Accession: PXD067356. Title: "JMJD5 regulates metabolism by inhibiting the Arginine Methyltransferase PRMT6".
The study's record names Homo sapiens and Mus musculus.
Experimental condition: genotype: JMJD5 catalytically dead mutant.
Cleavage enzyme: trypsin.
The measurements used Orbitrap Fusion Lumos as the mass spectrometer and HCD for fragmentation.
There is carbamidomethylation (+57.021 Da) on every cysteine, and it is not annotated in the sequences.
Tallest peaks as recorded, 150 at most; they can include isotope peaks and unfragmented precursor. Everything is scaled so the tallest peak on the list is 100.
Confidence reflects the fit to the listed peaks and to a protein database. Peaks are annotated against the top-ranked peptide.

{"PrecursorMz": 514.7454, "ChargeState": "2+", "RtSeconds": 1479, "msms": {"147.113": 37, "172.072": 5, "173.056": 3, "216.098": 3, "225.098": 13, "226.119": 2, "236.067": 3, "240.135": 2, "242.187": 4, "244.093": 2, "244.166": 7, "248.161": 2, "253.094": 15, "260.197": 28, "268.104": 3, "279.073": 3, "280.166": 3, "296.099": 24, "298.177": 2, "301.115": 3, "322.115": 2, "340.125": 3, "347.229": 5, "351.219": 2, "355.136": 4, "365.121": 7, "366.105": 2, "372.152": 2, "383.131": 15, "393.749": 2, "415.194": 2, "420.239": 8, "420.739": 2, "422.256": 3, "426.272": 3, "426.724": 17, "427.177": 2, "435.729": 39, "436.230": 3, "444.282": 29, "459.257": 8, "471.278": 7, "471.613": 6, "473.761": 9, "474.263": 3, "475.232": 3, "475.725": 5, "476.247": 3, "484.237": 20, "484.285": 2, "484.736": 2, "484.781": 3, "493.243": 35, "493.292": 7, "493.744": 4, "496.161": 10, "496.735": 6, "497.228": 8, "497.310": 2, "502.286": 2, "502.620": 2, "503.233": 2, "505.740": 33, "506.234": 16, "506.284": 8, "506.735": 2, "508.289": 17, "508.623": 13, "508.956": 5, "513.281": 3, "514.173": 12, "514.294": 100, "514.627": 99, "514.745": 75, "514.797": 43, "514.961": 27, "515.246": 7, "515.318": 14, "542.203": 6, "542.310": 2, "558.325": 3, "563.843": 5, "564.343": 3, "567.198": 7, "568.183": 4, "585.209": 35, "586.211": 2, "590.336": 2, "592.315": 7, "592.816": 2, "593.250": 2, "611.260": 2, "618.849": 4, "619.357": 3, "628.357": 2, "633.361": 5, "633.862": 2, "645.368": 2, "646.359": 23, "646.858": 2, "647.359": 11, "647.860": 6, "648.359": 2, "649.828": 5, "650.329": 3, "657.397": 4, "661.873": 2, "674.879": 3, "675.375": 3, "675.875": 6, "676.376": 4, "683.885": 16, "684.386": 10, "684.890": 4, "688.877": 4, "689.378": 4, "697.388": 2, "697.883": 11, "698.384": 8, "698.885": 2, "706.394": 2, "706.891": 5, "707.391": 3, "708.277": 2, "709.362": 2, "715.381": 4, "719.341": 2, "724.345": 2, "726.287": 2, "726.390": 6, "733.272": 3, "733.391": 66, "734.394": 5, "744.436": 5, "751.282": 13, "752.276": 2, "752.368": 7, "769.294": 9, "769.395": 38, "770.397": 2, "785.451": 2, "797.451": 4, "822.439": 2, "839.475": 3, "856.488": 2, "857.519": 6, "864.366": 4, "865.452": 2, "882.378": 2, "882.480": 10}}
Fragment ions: 147.113 y1 +K, 260.197 y2 +L, 347.229 y3 +S, 444.282 y4 +P, 646.359 y6 +MA, 733.391 y7 +S, 435.729 y8²⁺ +H, 296.099 b2 +(carb)-DH, 383.131 b3 +S, 585.209 b5 +MA, 769.294 b7 +PS, 882.378 b8 +L, 242.187 y2-H2O, 426.272 y4-H2O, 497.310 y5-H2O, 715.381 y7-H2O, 426.724 y8-H2O²⁺, 365.121 b3-H2O, 496.161 b4-H2O, 567.198 b5-H2O, 751.282 b7-H2O, 864.366 b8-H2O, 268.104 a2, 355.136 a3, 505.740 parent-H2O²⁺, 506.234 parent-NH3²⁺, 514.745 parent²⁺, 225.098 internal HS, 280.166 internal PSL-H2O, 298.177 internal PSL, 427.177 internal HSMA, 436.230 y8²⁺ M+1, 506.735 parent-NH3²⁺ M+1, 515.246 parent²⁺ M+1, 586.211 b5 M+1, 647.359 y6 M+1, 648.359 y6 M+2, 734.394 y7 M+1
Proposed sequence: (carb)-DHSMAPSLK
Reliability: 85%
Other candidates: something unlisted (15%)
Mods: carbamylation on the N-terminus; Elemental formula: C42H69N13O15S; Theoretical neutral mass: 1027.4757 Da; Explained intensity: 41%; Cleavages seen: 7 of 8; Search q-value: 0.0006; Observed mass: 1027.476 Da; Residues the ladder does not order: M4-A5